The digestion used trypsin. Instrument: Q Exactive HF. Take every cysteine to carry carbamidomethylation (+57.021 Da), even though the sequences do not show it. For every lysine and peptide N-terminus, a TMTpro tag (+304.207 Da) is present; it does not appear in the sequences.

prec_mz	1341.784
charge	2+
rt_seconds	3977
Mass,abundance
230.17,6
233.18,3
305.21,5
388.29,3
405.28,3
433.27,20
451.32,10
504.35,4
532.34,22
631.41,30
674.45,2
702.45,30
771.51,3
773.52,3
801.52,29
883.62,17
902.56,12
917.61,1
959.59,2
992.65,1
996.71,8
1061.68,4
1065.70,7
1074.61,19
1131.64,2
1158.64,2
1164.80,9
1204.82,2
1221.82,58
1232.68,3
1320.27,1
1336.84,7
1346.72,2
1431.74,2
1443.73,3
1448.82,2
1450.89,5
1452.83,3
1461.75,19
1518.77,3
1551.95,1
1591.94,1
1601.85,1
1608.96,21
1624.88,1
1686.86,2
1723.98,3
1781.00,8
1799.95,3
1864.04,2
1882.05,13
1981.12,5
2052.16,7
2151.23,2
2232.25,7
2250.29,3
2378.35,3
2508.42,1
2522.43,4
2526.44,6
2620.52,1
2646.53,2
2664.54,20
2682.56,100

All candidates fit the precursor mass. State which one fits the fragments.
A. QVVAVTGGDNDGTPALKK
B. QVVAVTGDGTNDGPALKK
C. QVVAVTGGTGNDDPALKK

QVVAVTGDGTNDGPALKK, candidate B.

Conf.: secure, 99%
Matched peaks:
tag ion: 305.21
a1: 405.28
b1: 433.27
y1: 451.32
a2: 504.35
b2: 532.34
b3: 631.41
a4: 674.45
b4: 702.45
a5: 773.52
b5: 801.52
y2: 883.62
b6: 902.56
b7: 959.59
y3: 996.71
b8: 1074.61
b9: 1131.64
y5: 1164.80
y6: 1221.82
b10: 1232.68
y7: 1336.84
b11: 1346.72
b12-18: 1443.73
y8: 1450.89
b12: 1461.75
b13: 1518.77
y9: 1551.95
y10-17: 1591.94
y10: 1608.96
b15: 1686.86
y11: 1723.98
y12: 1781.00
b16: 1799.95
y13-18: 1864.04
y13: 1882.05
y14: 1981.12
y15: 2052.16
y16: 2151.23
b17: 2232.25
y17: 2250.29
parent: 2682.56